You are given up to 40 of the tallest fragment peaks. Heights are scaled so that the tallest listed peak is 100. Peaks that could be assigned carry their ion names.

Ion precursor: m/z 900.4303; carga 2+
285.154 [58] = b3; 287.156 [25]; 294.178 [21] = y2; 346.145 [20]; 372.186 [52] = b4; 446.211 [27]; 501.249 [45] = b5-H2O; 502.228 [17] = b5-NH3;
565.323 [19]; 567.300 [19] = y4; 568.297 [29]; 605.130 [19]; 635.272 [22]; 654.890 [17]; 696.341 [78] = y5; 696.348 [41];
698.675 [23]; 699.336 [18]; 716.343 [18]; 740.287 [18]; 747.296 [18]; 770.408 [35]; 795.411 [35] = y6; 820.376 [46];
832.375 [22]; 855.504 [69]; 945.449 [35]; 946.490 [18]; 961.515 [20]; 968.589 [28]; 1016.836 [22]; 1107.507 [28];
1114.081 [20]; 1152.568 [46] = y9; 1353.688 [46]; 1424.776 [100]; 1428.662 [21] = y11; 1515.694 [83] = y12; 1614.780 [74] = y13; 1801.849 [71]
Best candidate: NAVSFEDELVESWFK - near certain, 99%
Modifications: none
Formula: C83H118N18O27
Matched intensity: 39%
Bond coverage: 8 of 14
Protein match: Selenocysteine lyase/Cysteine desulfurase (SAMN05444388_11558, A0A1M5V0B9)
Location: 480-494
Measured neutral mass: 1798.846 Da
Stretches of unproven order: N1-A2, F5-E6, D7-L9, S12-W13, F14-K15
Another precursor seems to contribute: FLDPTEEIPGLIAAGTR [z=2] - b7 832.375, y9 855.504, y10 968.589, y14 1424.776

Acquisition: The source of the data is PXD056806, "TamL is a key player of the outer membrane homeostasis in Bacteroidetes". The material is from Flavobacterium johnsoniae. Conditions of this sample: medium: CYE medium. The protease used was trypsin. Data acquired on timsTOF Pro.